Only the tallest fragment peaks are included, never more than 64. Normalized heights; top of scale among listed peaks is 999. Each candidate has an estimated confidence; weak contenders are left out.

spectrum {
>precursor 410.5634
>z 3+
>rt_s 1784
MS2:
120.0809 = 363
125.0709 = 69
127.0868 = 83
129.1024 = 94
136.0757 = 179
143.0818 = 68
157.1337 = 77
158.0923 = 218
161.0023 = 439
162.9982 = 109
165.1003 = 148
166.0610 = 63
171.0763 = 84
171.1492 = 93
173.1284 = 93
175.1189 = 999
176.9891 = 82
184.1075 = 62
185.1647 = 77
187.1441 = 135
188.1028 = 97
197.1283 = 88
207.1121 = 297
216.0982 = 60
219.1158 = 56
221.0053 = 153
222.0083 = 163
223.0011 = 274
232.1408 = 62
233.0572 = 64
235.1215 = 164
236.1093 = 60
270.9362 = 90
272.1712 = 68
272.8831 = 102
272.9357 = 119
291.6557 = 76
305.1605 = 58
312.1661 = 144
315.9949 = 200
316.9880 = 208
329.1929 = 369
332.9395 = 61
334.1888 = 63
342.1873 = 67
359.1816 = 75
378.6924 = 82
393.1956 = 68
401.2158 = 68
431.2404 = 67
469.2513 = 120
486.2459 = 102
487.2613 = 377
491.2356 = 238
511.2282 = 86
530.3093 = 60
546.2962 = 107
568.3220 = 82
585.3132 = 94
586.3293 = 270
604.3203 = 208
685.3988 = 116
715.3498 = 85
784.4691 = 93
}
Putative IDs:
  NPPHVVVGTPGR: 99%
Theoretical neutral mass: 1228.6677 Da; Mass error: +0.6 ppm; Intensity explained: 39%; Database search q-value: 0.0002; Species: Salpingoeca rosetta; Precursor neutral mass: 1228.668 Da; Residues whose order the peaks leave open: N1-H4, G8-T9
Fragment annotation: y1-NH3 at 158.0923 | y3²⁺ at 165.1003 | y1 at 175.1189 | a2 at 184.1075 | y4-NH3²⁺ at 207.1121 | y2 at 232.1408 | y3-NH3 at 312.1661 | y3 at 329.1929 | internal PHV at 334.1888 | internal PPHV at 431.2404 | y5-H2O at 469.2513 | y5 at 487.2613 | internal PPHVV at 530.3093 | y6-H2O at 568.3220 | y6 at 586.3293 | y7 at 685.3988 | y8 at 784.4691

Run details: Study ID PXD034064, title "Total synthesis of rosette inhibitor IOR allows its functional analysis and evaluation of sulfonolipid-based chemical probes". Digestion was done with trypsin.